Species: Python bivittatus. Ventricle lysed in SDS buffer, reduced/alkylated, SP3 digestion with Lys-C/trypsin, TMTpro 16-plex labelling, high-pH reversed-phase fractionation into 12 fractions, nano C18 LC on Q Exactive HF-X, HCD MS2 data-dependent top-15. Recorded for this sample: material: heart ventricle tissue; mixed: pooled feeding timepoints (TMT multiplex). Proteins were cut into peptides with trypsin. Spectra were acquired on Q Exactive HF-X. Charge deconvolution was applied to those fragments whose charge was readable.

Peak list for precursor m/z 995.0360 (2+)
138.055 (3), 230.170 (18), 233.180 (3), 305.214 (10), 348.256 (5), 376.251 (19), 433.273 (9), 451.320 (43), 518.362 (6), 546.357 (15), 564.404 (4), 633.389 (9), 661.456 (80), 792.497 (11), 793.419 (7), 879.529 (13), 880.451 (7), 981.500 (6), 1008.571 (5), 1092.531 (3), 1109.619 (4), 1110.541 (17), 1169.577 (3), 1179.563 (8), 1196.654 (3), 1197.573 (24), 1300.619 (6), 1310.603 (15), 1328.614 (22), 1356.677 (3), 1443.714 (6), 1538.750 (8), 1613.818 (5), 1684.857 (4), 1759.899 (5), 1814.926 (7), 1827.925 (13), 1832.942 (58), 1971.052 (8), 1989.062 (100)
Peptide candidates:
#1 [TMTpro]-AGLSC[Carbamidomethyl]STESMPIK[TMTpro] - secure, 99%
PTMs: a TMTpro tag on the N-terminus, carbamidomethylation on C5 and a TMTpro tag on K13
Molecular formula: C72[13C]14H147N17[15N]4O27S2
Calculated mass: 1988.0568 Da
Matched intensity: 80%
Bonds covered: 12 of 12
Protein match: Eukaryotic translation initiation factor 2 subunit 1 (EIF2S1, A0A9F2NQ43)
Position in protein: 214-226
Neutral mass: 1988.057 Da
Residues the ladder does not order: none
Labelled peaks:
138.055 3 ?
230.170 18 ?
233.180 3 ?
305.214 10 intact tag
348.256 5 a1
376.251 19 b1
433.273 9 b2
451.320 43 y1
518.362 6 a3
546.357 15 b3
564.404 4 y2
633.389 9 b4
661.456 80 y3
792.497 11 y4
793.419 7 b5
879.529 13 y5
880.451 7 b6
981.500 6 b7
1008.571 5 y6
1092.531 3 b8-H2O
1109.619 4 y7
1110.541 17 b8
1169.577 3 a9
1179.563 8 b9-H2O
1196.654 3 y8
1197.573 24 b9
1300.619 6 a10
1310.603 15 b10-H2O
1328.614 22 b10
1356.677 3 y9
1443.714 6 y10
1538.750 8 b12
1613.818 5 y12
1684.857 4 ?
1759.899 5 ?
1814.926 7 ?
1827.925 13 ?
1832.942 58 ?
1971.052 8 ?
1989.062 100 p